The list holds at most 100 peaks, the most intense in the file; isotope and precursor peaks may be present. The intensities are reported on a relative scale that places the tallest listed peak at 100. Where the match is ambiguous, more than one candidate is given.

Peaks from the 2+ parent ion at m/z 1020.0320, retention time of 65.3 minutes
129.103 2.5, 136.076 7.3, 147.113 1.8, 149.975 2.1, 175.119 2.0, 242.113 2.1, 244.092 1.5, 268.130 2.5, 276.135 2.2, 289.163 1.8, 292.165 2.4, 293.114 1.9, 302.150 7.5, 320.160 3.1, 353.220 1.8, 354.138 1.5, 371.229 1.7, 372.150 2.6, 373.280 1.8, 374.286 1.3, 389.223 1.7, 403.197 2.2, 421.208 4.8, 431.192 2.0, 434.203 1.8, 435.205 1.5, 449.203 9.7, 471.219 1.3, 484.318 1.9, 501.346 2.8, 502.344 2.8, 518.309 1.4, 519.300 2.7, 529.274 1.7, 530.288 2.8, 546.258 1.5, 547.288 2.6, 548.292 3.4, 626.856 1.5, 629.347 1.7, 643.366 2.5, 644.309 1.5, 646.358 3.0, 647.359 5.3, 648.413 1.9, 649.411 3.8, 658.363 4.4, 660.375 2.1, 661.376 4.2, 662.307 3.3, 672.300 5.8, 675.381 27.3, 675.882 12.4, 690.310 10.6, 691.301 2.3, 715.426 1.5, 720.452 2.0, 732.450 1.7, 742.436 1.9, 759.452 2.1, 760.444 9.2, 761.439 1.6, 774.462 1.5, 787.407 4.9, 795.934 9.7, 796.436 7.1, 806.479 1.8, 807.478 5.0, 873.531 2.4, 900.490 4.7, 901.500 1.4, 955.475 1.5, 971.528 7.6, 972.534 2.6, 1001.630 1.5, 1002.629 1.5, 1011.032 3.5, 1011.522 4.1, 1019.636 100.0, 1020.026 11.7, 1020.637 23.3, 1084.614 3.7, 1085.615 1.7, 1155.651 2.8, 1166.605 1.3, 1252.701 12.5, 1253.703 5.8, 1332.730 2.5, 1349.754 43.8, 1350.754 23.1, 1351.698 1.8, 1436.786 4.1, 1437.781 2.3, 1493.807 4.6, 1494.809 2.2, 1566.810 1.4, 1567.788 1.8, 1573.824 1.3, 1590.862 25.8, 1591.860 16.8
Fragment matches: 175.119 [y1 +R], 289.163 [y2 +N], 658.363 [y5 +QQI], 787.407 [y6 +E], 900.490 [y7 +L], 971.528 [y8 +A], 1084.614 [y9 +L], 1155.651 [y10 +A], 1252.701 [y11 +P], 626.856 [y11++], 1349.754 [y12 +P], 675.381 [y12++], 1436.786 [y13 +S], 1493.807 [y14 +G], 1590.862 [y15 +P], 795.934 [y15++], 320.160 [b2 +K(fo)Y], 449.203 [b3 +E], 546.258 [b4 +P], 690.310 [b6 +GS], 1332.730 [y12-NH3], 1573.824 [y15-NH3], 302.150 [b2-H2O], 431.192 [b3-H2O], 672.300 [b6-H2O], 129.103 [a1], 292.165 [a2], 421.208 [a3], 1011.032 [prec-H2O++], 1020.026 [prec++], 242.113 [int PGS], 293.114 [int YE], 353.220 [int PALA], 136.076 [Y immonium], 675.882 [y12++ iso1], 796.436 [y15++ iso1], 901.500 [y7 iso1], 972.534 [y8 iso1], 1085.615 [y9 iso1], 1253.703 [y11 iso1], 1350.754 [y12 iso1], 1437.781 [y13 iso1], 1494.809 [y14 iso1], 1591.860 [y15 iso1]
Leading candidate: K(fo)YEPGSPPALALEQQINR
Confidence: favoured
Could also be: (fo)-KYEPGSPPALALEQQINR - outside chance
Positional isomers that this scan does not fully resolve.

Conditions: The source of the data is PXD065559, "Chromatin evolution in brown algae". Recorded for this sample: organism: Undaria pinnatifida; medium: Provasoli enriched seawater; extract: acid-extracted histones, in-gel trypsin digest; method: Orbitrap Astral, data-dependent acquisition. Digestion enzyme: trypsin. Which fragmentation method? HCD.